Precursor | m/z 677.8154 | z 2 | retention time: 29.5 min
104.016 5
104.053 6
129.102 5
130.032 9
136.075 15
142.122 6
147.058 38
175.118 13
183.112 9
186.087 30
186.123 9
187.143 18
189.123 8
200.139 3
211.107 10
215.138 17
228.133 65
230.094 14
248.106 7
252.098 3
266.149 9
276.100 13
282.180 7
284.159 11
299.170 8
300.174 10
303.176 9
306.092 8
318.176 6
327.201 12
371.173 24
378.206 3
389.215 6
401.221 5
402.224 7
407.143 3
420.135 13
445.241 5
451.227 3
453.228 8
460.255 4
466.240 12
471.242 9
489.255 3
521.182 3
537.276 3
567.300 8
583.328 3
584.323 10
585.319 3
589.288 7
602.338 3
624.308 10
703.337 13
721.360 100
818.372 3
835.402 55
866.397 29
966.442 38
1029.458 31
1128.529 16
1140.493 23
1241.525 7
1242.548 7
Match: ITC(+71.04)MNPSAYQR (confident)
Elemental formula: C56H91N17O18S2
Precursor mass error: -0.5 ppm
Explained intensity: 46%
Source protein: Versican core protein (VCAN, P13611)
Location: 3350-3360
Order not shown by the fragments: none
Peak identities:
104.053 → imm(M)
136.075 → imm(Y)
175.118 → y1
187.143 → a2
215.138 → b2
248.106 → internal TC(+71.04)-CO
276.100 → internal TC(+71.04)
303.176 → y2
306.092 → internal C(+71.04)M
371.173 → b3-H2O
407.143 → internal TC(+71.04)M
420.135 → internal C(+71.04)MN
466.240 → y3
521.182 → internal TC(+71.04)MN
537.276 → y4
624.308 → y5
721.360 → y6
818.372 → y7-NH3
835.402 → y7
966.442 → y8
1140.493 → y9
1241.525 → y10
Likely also present: INVYYNEAAGNK (2+), giving b2 228.133, y3 318.176, b3 327.201, y4 389.215, y6 589.288, y7 703.337, y8 866.397, y9 1029.458, y10 1128.529

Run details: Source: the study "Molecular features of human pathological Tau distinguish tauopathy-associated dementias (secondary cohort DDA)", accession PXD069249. Material from Homo sapiens was analysed. Sample details: material: brain tissue, Brodmann area 39; extract: sarkosyl-insoluble fraction; clinical group: Pick's disease. The proteins had been digested by trypsin. Run on Q Exactive HF, fragmented with HCD.